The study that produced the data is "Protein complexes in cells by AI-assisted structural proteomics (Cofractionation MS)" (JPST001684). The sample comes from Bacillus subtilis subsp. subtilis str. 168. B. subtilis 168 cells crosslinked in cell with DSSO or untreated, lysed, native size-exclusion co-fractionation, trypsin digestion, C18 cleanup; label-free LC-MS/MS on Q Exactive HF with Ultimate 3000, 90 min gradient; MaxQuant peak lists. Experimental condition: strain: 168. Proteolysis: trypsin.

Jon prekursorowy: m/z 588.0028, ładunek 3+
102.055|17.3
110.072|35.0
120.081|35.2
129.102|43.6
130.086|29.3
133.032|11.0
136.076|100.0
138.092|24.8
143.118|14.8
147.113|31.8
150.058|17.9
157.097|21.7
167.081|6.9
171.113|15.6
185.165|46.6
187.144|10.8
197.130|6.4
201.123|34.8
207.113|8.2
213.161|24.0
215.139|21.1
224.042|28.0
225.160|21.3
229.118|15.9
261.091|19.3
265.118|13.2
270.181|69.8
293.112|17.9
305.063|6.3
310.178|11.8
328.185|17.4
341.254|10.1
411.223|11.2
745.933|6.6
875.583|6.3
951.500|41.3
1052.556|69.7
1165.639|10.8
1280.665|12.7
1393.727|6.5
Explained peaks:
- 147.113: y1
- 310.178: y2
- 951.500: y8
- 1052.556: y9
- 1165.639: y10
- 1280.665: y11
- 157.097: b2
- 270.181: b3
- 130.086: y1-NH3
- 129.102: a2
- 143.118: internal-GL-CO
- 171.113: internal-GL
- 185.165: internal-LV-CO
- 187.144: internal-IT-CO
- 197.130: internal-IT-H2O
- 201.123: internal-LD-CO
- 213.161: internal-LV
- 215.139: internal-IT
- 229.118: internal-LD
- 328.185: internal-VLD
- 136.076: imm. Y
Candidate: VGLVLDITGSMRPLYK [high]
Elemental formula: C80H136N20O22S
Monoisotopic mass: 1760.9859 Da
Mass error: +0.4 ppm
Bond coverage: 8 of 15
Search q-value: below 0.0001
Protein match: Uncharacterized protein YcbR (ycbR, P42250)
Measured neutral mass: 1760.987 Da
Residues the ladder does not order: V1-G2, V4-L5, G9-L14